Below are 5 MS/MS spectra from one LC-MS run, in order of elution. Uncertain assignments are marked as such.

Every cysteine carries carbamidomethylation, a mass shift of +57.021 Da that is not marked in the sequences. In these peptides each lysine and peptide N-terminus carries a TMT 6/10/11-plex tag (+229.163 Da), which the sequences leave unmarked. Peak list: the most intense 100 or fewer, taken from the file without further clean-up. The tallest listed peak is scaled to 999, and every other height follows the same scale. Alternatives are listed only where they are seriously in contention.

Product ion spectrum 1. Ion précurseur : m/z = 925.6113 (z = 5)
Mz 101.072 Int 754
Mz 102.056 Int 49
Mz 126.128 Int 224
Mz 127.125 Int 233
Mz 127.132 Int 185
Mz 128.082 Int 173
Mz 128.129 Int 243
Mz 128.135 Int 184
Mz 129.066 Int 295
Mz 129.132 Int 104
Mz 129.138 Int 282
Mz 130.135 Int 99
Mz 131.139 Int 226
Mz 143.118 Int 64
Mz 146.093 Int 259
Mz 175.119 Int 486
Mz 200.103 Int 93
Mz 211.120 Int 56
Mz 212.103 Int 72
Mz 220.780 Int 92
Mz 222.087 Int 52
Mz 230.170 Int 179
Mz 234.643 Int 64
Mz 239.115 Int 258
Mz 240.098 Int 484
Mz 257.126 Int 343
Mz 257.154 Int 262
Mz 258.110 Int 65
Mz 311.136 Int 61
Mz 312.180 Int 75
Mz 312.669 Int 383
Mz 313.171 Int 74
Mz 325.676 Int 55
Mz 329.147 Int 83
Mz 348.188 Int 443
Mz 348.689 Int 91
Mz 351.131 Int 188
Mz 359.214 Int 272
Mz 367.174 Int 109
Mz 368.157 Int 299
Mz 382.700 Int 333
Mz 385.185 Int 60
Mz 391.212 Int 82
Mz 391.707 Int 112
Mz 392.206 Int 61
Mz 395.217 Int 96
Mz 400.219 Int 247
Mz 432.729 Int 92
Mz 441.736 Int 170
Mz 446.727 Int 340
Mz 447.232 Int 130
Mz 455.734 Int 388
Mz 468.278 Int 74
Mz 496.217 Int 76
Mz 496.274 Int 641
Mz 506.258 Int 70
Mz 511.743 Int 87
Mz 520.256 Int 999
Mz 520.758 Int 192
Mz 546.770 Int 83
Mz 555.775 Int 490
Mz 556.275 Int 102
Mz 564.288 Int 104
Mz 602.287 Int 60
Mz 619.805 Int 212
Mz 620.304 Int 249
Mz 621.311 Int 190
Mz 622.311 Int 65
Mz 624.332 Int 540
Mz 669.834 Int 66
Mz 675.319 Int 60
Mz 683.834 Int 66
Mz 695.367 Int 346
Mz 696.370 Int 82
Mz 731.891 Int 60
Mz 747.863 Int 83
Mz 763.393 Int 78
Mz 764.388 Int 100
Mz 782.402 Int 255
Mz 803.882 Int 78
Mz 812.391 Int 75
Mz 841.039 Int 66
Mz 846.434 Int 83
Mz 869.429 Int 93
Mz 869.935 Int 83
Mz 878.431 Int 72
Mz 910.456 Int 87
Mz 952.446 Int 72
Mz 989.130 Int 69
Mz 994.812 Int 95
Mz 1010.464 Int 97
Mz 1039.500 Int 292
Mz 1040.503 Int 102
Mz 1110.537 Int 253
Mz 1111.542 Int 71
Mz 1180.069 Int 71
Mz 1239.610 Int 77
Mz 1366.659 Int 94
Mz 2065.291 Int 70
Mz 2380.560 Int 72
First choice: EHQASQEAQQQQQQQGLSDQDS[Phospho]PDEKERS[Phospho]PEM[Oxidation]HR [fair] or EHQASQEAQQQQQQQGLS[Phospho]DQDSPDEKERS[Phospho]PEM[Oxidation]HR [speculative]
Observed mass: 4623.020 Da
Peak assignments (top candidate): 520.256 b7^2+ | 101.072 Q immonium | 496.274 b2 | 624.332 b3 | 555.775 b8^2+ | 175.119 y1 | 240.098 internal QE-H2O | 348.188 b4^2+ | 455.734 b6^2+ | 312.669 b3^2+ | 695.367 b4 | 257.126 internal QQ | 446.727 b6-H2O^2+ | 382.700 b5-H2O^2+ | 1039.500 b7 | 129.138 tag reporter | 359.214 b1 | 782.402 b5 | 1110.537 b8 | 620.304 b9^2+ isotope | 128.129 tag reporter | 127.125 tag reporter | 131.139 tag reporter | 126.128 tag reporter | 619.805 b9^2+ | 520.758 b7^2+ isotope | 621.311 y5-CH4SO | 127.132 tag reporter | 128.135 tag reporter | 230.170 cleaved tag | 447.232 b6-H2O^2+ isotope | 391.707 b5^2+ | 129.132 tag reporter | 1040.503 b7 isotope | 556.275 b8^2+ isotope | 764.388 b5-H2O | 130.135 tag reporter | 395.217 y3-CH4SO | 1366.659 b10 | 869.429 y12-H3PO4^2+ | 200.103 internal QA | 348.689 b4^2+ isotope | 910.456 b6 | 511.743 b7-NH3^2+ | 747.863 b11^2+ | 869.935 y12-H3PO4^2+ isotope | 546.770 b8-H2O^2+ | 329.147 internal QEA | 696.370 b4 isotope | 763.393 y10-H3PO4^2+ | 312.180 y2 | 468.278 a2 | 313.171 b3^2+ isotope | 1111.542 b8 isotope | 683.834 b10^2+ | 622.311 y5-CH4SO isotope | 258.110 internal QE | 311.136 internal QEA-H2O | 392.206 b5^2+ isotope | 675.319 b10-NH3^2+ | 385.185 internal QQQ | 102.056 E immonium

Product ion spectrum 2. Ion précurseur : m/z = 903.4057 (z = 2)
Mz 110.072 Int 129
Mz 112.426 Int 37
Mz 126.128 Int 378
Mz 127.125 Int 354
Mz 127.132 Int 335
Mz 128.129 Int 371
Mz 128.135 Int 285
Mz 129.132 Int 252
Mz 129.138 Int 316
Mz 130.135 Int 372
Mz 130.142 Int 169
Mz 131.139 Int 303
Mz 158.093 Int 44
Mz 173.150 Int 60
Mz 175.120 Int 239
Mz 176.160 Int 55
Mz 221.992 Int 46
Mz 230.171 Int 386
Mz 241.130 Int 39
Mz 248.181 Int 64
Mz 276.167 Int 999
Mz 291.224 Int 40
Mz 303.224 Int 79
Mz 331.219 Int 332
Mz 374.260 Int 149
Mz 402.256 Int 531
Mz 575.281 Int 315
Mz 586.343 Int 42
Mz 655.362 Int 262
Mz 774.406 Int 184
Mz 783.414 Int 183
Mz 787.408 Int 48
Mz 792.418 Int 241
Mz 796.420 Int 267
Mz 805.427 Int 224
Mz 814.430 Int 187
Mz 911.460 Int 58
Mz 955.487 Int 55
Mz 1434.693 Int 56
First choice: TAPSS[Phospho]PLTS[Phospho]PSDTR [good] or TAPSS[Phospho]PLT[Phospho]SPSDTR [speculative]
PTMs: phosphorylation on S5 and phosphorylation on S9; Observed mass: 1804.797 Da
Peak assignments (top candidate): 276.167 y2 | 402.256 b2 | 230.171 cleaved tag | 126.128 tag reporter | 130.135 tag reporter | 128.129 tag reporter | 127.125 tag reporter | 127.132 tag reporter | 331.219 b1 | 129.138 tag reporter | 575.281 y5 | 131.139 tag reporter | 128.135 tag reporter | 655.362 b5-H3PO4 | 129.132 tag reporter | 175.120 y1 | 130.142 tag reporter | 374.260 a2 | 303.224 a1 | 955.487 y9-H3PO4 | 158.093 y1-NH3 | 586.343 b4

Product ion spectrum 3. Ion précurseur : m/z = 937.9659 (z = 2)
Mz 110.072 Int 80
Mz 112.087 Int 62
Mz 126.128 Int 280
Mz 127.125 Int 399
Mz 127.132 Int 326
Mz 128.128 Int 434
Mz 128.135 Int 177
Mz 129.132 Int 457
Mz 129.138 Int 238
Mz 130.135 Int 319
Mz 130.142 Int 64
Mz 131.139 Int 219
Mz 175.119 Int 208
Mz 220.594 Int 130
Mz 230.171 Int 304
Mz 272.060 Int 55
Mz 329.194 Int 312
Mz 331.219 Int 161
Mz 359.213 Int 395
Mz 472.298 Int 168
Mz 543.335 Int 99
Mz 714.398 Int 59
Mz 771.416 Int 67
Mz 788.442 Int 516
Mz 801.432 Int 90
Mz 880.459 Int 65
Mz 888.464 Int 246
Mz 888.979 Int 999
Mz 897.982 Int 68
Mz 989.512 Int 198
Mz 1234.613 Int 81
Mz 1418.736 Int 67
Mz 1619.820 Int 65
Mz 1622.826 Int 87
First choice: ELAGNSSTPPPVS[Phospho]PGR [firm]
PTMs: phosphorylation on S13; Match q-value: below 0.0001; Observed mass: 1873.917 Da
Peak assignments: 888.979 precursor-H3PO4^2+ | 788.442 y8-H3PO4 | 129.132 tag reporter | 128.128 tag reporter | 127.125 tag reporter | 359.213 b1 | 127.132 tag reporter | 130.135 tag reporter | 329.194 y3 | 230.171 cleaved tag | 126.128 tag reporter | 888.464 b7 | 129.138 tag reporter | 131.139 tag reporter | 175.119 y1 | 989.512 b8 | 128.135 tag reporter | 472.298 b2 | 331.219 a1 | 543.335 b3 | 801.432 b6 | 1234.613 y13-H3PO4 | 1418.736 y15-H3PO4 | 130.142 tag reporter | 112.087 R-NH3 immonium | 714.398 b5

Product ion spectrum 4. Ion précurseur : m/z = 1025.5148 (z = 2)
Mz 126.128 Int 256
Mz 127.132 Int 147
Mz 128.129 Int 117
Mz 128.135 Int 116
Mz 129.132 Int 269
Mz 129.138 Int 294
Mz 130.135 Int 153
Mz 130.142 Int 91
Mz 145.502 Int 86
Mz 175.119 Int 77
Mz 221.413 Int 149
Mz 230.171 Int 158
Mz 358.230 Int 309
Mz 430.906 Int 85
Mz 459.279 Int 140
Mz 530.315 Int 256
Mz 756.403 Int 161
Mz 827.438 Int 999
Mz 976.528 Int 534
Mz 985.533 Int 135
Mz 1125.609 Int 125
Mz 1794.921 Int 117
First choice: QTAAS[Phospho]AGLVDAPAPSAASR [good]
PTMs: phosphorylation on S5; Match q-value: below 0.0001; Observed mass: 2049.015 Da
Peak assignments: 827.438 y9 | 976.528 precursor-H3PO4^2+ | 358.230 b1 | 129.138 tag reporter | 129.132 tag reporter | 126.128 tag reporter | 530.315 b3 | 756.403 y8 | 230.171 cleaved tag | 130.135 tag reporter | 127.132 tag reporter | 459.279 b2 | 1125.609 b10-H3PO4 | 128.129 tag reporter | 128.135 tag reporter | 130.142 tag reporter | 175.119 y1

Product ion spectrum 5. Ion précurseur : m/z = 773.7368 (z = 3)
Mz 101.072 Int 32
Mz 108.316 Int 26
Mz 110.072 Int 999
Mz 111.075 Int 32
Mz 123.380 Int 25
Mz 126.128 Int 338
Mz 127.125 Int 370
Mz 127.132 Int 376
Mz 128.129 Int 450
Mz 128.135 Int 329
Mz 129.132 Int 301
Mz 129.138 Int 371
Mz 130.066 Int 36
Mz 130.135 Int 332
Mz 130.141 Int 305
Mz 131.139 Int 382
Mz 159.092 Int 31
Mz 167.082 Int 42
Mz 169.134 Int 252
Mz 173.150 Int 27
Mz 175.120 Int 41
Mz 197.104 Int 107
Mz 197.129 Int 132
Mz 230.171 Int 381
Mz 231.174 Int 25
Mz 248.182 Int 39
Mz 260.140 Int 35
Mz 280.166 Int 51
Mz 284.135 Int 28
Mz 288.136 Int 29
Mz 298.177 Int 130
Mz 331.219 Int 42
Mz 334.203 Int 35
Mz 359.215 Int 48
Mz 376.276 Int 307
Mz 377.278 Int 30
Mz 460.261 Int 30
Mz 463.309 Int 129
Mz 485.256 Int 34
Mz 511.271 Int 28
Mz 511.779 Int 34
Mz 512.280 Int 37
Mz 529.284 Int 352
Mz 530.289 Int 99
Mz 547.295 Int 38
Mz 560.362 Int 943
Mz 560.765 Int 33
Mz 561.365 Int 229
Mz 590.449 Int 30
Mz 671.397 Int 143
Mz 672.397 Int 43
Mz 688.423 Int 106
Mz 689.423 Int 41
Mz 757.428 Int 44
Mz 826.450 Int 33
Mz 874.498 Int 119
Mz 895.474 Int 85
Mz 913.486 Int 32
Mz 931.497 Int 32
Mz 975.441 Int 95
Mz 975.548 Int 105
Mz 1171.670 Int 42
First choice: ETSPIS[Phospho]SHPVTWQPSK [tentative] or ETSPISS[Phospho]HPVTWQPSK [tentative]
Observed mass: 2318.189 Da
Peak assignments (top candidate): 110.072 H immonium | 560.362 y3 | 128.129 tag reporter | 131.139 tag reporter | 230.171 cleaved tag | 127.132 tag reporter | 129.138 tag reporter | 127.125 tag reporter | 529.284 b3-H2O | 126.128 tag reporter | 130.135 tag reporter | 128.135 tag reporter | 376.276 y1 | 130.141 tag reporter | 129.132 tag reporter | 169.134 internal PV-CO | 561.365 y3 isotope | 671.397 y4-NH3 | 197.129 internal PV | 298.177 internal SPI | 463.309 y2 | 874.498 y5 | 688.423 y4 | 975.548 y6 | 530.289 b3-H2O isotope | 280.166 internal SPI-H2O | 359.215 b1 | 757.428 b5 | 672.397 y4-NH3 isotope | 331.219 a1 | 1171.670 y8 | 689.423 y4 isotope | 547.295 b3 | 260.140 internal TW-CO | 826.450 b6-H3PO4 | 913.486 b7-H3PO4 | 101.072 Q immonium | 111.075 H immonium isotope | 159.092 W immonium | 377.278 y1 isotope | 460.261 b2 | 288.136 internal TW | 231.174 cleaved tag isotope

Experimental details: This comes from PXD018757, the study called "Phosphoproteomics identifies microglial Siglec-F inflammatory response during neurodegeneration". This sample is of Mus musculus origin. Conditions of this sample: method: TMT labelled, phosphopeptide enrichment, LC-MS/MS. The digestion used trypsin. The fragments were produced by HCD.